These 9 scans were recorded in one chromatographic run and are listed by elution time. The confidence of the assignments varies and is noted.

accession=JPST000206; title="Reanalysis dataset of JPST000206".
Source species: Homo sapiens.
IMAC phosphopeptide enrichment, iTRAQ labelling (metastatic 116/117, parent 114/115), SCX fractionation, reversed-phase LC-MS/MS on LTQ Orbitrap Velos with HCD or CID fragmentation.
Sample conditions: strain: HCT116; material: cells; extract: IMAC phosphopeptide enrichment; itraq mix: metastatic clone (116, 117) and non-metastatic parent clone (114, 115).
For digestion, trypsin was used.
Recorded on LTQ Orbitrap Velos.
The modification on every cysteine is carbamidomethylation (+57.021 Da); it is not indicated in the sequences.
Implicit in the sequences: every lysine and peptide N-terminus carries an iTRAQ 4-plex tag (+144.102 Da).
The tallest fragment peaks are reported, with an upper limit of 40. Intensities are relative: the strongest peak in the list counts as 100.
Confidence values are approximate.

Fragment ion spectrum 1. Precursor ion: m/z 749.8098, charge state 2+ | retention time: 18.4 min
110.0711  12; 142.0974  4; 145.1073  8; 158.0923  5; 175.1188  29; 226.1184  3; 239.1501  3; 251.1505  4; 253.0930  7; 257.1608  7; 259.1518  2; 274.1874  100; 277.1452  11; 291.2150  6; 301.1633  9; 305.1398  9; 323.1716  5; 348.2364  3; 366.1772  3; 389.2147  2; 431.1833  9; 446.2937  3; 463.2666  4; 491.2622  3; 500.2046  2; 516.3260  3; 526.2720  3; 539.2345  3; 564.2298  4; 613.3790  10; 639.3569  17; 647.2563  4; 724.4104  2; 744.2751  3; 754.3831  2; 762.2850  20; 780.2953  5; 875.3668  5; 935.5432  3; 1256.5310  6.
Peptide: CGS(+79.97)SEDLHDVR
Assignment confidence: 0.85
Lower-ranked matches: CGSS(+79.97)EDLHDVR - 0.10
The doubt is over which residue is modified.
Calculated monoisotopic mass: 1497.6041 Da
Peak assignments, taking the likeliest candidate:
175.12  y1
274.19  y2
389.21  y3
526.27  y4
639.36  y5
754.38  y6
305.14  b1
158.09  y1-NH3
257.16  y2-NH3
431.18  b3-H3PO4
647.26  b5-H3PO4
762.29  b6-H3PO4
875.37  b7-H3PO4
564.23  b9-H3PO4²⁺
277.15  a1
251.15  LH internal
253.09  HD internal
366.18  DLH internal
110.07  imm(H)
145.11  cleaved tag

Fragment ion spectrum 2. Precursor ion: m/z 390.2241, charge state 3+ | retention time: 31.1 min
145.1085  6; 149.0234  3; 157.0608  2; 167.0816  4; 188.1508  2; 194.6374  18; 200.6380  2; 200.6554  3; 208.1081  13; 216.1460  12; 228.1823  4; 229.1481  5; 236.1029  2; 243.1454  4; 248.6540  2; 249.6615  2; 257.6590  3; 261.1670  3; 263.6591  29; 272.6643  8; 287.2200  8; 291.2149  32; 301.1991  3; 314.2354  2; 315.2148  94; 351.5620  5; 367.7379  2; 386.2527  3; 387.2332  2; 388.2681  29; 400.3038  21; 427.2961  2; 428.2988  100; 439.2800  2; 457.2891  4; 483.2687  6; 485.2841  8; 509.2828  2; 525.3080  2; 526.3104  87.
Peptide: AVIVSS(+79.97)PK
Assignment confidence: 0.90
Lower-ranked matches: AVIVS(+79.97)SPK - 0.05
The doubt is over which residue is modified.
Calculated monoisotopic mass: 1167.6508 Da
Peak assignments, taking the likeliest candidate:
291.21  y1
388.27  y2
194.64  y2²⁺
216.15  b1
315.21  b2
428.30  b3
457.29  y3-H3PO4
229.15  y3-H3PO4²⁺
272.66  y4-H3PO4²⁺
188.15  a1
287.22  a2
400.30  a3
145.11  cleaved tag

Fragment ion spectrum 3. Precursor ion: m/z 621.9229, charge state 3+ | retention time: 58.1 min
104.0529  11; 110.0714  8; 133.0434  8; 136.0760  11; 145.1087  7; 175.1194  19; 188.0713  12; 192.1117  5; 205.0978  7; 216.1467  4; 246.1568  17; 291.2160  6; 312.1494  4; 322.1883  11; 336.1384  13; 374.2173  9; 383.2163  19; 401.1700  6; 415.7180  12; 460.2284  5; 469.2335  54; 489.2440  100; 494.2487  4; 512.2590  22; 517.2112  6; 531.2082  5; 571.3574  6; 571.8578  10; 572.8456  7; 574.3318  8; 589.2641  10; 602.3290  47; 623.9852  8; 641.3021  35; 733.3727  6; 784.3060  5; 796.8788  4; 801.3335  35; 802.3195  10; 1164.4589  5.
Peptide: ASADLMS(+79.97)YCEEHAR
Assignment confidence: 0.98
Calculated monoisotopic mass: 1862.7450 Da
Peak assignments:
175.12  y1
246.16  y2
383.22  y3
192.11  y3²⁺
512.26  y4
641.30  y5
801.33  y6
401.17  y6²⁺
216.15  b1
374.22  b3
489.24  b4
602.33  b5
733.37  b6
494.25  y4-H2O
312.15  y5-H2O²⁺
784.31  y6-NH3
517.21  y8-H3PO4²⁺
1164.46  y9-H3PO4
574.33  a5
589.26  parent-H3PO4³⁺
104.05  imm(M)
110.07  imm(H)
133.04  imm(C(cam))
136.08  imm(Y)
145.11  cleaved tag

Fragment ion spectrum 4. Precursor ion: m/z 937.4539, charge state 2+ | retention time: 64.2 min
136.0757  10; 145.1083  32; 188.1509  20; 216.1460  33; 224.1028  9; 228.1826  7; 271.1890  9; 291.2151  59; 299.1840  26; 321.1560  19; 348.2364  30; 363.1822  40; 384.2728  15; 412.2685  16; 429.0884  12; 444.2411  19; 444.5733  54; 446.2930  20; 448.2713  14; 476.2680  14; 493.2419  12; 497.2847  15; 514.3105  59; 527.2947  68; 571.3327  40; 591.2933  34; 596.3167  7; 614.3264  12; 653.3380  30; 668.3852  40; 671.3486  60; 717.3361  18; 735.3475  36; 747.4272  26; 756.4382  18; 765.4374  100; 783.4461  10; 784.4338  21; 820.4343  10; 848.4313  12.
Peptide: AM(+15.99)LDSGIYPPGS(+79.97)PGK
Assignment confidence: 0.98
Calculated monoisotopic mass: 1872.8936 Da
Peak assignments:
291.22  y1
348.24  y2
216.15  b1
363.18  b2
476.27  b3
591.29  b4
735.35  b6
848.43  b7
514.31  y4-H3PO4
571.33  y5-H3PO4
668.39  y6-H3PO4
765.44  y7-H3PO4
299.18  b2-CH4SO
412.27  b3-CH4SO
527.29  b4-CH4SO
614.33  b5-CH4SO
671.35  b6-CH4SO
717.34  b6-H2O
784.43  b7-CH4SO
188.15  a1
448.27  a3
820.43  a7
136.08  imm(Y)
145.11  cleaved tag

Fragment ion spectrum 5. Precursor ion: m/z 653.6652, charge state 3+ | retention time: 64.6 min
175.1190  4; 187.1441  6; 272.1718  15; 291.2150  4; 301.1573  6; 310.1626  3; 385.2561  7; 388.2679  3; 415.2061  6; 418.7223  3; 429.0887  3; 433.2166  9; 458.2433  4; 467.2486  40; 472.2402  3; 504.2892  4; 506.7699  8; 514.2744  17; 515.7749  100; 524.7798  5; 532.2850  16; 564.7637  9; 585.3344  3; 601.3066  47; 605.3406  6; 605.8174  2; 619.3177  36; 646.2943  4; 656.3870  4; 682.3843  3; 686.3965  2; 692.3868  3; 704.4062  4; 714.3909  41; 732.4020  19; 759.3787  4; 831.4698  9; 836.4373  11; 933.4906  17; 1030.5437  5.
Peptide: SNSVSLVPPGSSHT(+79.97)LPR
Assignment confidence: 0.65
Lower-ranked matches: SNSVSLVPPGSS(+79.97)HTLPR - 0.25; SNSVSLVPPGS(+79.97)SHTLPR - 0.10
The doubt is over which residue is modified.
Peak assignments, taking the likeliest candidate:
175.12  y1
272.17  y2
385.26  y3
564.76  y10²⁺
433.22  b3
532.29  b4
619.32  b5
732.40  b6
831.47  b7
692.39  y6-H3PO4
836.44  y8-H3PO4
418.72  y8-H3PO4²⁺
933.49  y9-H3PO4
467.25  y9-H3PO4²⁺
1030.54  y10-H3PO4
515.77  y10-H3PO4²⁺
415.21  b3-H2O
514.27  b4-H2O
601.31  b5-H2O
714.39  b6-H2O
504.29  a4
704.41  a6

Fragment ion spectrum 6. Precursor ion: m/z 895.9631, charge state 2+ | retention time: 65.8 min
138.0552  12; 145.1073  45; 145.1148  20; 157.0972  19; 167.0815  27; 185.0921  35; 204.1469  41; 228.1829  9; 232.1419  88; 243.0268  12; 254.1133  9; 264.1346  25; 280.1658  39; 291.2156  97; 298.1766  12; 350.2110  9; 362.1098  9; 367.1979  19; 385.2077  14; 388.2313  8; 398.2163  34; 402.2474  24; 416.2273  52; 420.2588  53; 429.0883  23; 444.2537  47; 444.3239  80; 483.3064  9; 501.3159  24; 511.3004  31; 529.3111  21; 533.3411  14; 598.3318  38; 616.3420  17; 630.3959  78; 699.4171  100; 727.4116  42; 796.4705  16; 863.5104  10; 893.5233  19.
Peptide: SPSLSPSPPS(+79.97)PLEK
Assignment confidence: 0.98
Calculated monoisotopic mass: 1789.9107 Da
Peak assignments:
291.22  y1
420.26  y2
533.34  y3
630.40  y4
232.14  b1
416.23  b3
529.31  b4
616.34  b5
402.25  y2-H2O
699.42  y5-H3PO4
796.47  y6-H3PO4
893.52  y7-H3PO4
398.22  b3-H2O
511.30  b4-H2O
598.33  b5-H2O
204.15  a1
388.23  a3
501.32  a4
157.10  PS-CO internal
167.08  PS-H2O internal
185.09  PS internal
280.17  PSL-H2O internal
298.18  PSL internal
362.11  PPS(+79.97) internal
385.21  PSLS internal
145.11  cleaved tag

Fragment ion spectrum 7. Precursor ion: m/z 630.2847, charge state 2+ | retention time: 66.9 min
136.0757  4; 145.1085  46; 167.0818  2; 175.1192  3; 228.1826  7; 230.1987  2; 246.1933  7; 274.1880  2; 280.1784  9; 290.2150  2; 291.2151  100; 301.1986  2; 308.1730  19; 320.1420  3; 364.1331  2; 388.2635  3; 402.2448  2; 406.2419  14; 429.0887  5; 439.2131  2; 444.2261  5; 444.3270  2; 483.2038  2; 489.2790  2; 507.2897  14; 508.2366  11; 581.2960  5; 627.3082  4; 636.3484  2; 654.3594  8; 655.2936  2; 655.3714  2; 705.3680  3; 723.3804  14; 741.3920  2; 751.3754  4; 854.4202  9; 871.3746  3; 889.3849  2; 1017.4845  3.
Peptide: YMS(+79.97)FTDK
Assignment confidence: 0.99
Calculated monoisotopic mass: 1258.5549 Da
Peak assignments:
291.22  y1
406.24  y2
507.29  y3
654.36  y4
308.17  b1
439.21  b2
274.19  y1-NH3
489.28  y3-H2O
636.35  y4-H2O
723.38  y5-H3PO4
854.42  y6-H3PO4
508.24  b3-H3PO4
871.37  b6-H3PO4
280.18  a1
581.30  parent-H3PO4²⁺
136.08  imm(Y)
145.11  cleaved tag
655.37  y4 13C

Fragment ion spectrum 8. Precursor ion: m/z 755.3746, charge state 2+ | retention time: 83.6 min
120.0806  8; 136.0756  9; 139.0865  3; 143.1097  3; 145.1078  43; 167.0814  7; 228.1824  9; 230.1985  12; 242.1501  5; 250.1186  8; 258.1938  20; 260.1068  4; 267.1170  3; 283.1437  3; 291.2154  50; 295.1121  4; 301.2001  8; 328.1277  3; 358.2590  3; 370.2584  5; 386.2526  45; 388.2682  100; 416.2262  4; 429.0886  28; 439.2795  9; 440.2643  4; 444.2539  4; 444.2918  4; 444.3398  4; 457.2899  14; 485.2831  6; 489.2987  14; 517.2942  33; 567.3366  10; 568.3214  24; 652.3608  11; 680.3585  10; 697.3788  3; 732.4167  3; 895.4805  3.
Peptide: LQMYFQS(+79.97)PK
Assignment confidence: 0.99
Calculated monoisotopic mass: 1508.7342 Da
Peak assignments:
291.22  y1
388.27  y2
258.19  b1
386.25  b2
517.29  b3
680.36  b4
370.26  y2-H2O
457.29  y3-H3PO4
732.42  y5-H3PO4
895.48  y6-H3PO4
230.20  a1
358.26  a2
489.30  a3
652.36  a4
260.11  QM internal
267.12  MY-CO internal
295.11  MY internal
120.08  imm(F)
136.08  imm(Y)
145.11  cleaved tag

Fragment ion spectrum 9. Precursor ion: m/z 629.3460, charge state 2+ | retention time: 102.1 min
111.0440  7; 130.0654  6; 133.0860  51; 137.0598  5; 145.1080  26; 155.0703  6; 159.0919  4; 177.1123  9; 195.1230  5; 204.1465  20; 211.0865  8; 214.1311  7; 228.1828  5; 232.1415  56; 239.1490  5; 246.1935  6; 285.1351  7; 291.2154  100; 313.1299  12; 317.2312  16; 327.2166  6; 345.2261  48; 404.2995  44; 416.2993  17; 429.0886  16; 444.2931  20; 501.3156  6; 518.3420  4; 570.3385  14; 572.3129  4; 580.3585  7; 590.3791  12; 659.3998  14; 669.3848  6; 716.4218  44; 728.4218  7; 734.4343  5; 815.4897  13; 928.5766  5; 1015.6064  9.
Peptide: SLVGS(+79.97)WLK
Assignment confidence: 0.99
Calculated monoisotopic mass: 1256.6774 Da
Peak assignments:
291.22  y1
404.30  y2
590.38  y3
232.14  b1
345.23  b2
444.29  b3
501.32  b4
659.40  y4-H3PO4
716.42  y5-H3PO4
815.49  y6-H3PO4
928.58  y7-H3PO4
327.22  b2-H2O
570.34  b5-H3PO4
204.15  a1
317.23  a2
416.30  a3
580.36  parent-H3PO4²⁺
159.09  imm(W)
145.11  cleaved tag